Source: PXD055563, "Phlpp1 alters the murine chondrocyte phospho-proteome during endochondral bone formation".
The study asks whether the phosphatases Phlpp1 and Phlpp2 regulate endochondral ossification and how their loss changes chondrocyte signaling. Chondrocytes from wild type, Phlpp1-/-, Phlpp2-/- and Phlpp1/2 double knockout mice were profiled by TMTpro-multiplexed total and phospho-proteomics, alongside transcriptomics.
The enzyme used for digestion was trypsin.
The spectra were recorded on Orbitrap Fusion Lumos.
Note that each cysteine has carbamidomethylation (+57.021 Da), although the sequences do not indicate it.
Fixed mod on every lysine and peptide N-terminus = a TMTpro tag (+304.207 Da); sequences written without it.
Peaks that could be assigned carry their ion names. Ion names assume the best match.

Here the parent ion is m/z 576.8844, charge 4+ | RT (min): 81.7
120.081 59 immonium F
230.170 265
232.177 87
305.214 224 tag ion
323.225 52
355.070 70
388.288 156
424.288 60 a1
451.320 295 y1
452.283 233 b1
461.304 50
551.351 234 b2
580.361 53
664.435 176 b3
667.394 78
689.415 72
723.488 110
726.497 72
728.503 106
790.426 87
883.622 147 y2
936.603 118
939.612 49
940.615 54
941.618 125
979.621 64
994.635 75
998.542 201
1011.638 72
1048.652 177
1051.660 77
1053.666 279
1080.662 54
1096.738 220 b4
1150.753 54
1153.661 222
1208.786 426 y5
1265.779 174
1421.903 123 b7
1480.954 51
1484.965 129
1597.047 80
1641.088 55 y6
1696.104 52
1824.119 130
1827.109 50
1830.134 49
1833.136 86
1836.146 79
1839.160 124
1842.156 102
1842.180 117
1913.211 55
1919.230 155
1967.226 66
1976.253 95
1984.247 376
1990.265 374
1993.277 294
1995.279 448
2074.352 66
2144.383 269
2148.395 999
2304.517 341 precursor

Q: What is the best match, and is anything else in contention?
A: FVIKPIDKK
Confidence in the match: 0.99

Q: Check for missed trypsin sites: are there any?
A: 1 missed, following K8.

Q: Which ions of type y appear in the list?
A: y1, y2, y5 and y6.

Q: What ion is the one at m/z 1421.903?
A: That peak, m/z 1421.903, is b7: the first 7 residues (FVIKPID), charge 1+.